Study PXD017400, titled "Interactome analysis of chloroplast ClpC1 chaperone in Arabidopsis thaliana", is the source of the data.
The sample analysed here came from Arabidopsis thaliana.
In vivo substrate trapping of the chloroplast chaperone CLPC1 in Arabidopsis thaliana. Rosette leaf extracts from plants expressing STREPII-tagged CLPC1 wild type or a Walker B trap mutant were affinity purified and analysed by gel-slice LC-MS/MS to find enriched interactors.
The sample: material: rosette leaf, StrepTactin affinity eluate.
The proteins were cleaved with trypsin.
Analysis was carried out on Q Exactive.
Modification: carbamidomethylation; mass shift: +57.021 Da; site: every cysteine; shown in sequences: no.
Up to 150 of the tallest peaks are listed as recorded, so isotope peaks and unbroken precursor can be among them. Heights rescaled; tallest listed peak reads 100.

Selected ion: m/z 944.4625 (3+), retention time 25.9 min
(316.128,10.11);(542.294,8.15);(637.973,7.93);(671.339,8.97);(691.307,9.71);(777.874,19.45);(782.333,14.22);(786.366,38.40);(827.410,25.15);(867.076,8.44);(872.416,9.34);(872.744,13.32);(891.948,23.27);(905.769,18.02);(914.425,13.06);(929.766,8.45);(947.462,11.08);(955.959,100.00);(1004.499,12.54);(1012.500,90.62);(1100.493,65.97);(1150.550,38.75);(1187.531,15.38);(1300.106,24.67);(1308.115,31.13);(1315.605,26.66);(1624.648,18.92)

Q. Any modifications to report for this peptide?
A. The answer is no.

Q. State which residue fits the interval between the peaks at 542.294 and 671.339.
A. They sit 129.045 apart, and that matches glutamate (E) (residue mass 129.043).

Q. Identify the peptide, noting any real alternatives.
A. GNIKEEDGAADSKPAAVQEIFESNNVV, 99%

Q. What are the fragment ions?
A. b5 at 542.294, b6 at 671.339, b7 at 786.366, b9 at 914.425, b11 at 1100.493, b12 at 1187.531, b13 at 1315.605, b16²⁺ at 777.874, b17²⁺ at 827.410, b19²⁺ at 955.959, b20²⁺ at 1012.500, b22²⁺ at 1150.550, b25²⁺ at 1308.115, internal SNN at 316.128

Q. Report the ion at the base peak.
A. m/z 955.959 is b19²⁺: the first 19 residues (GNIKEEDGAADSKPAAVQE), charge 2+.

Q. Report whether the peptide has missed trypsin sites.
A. 1, namely after K4.

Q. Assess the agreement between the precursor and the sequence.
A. The error is +1.3 ppm, given a calculated m/z of 944.4613.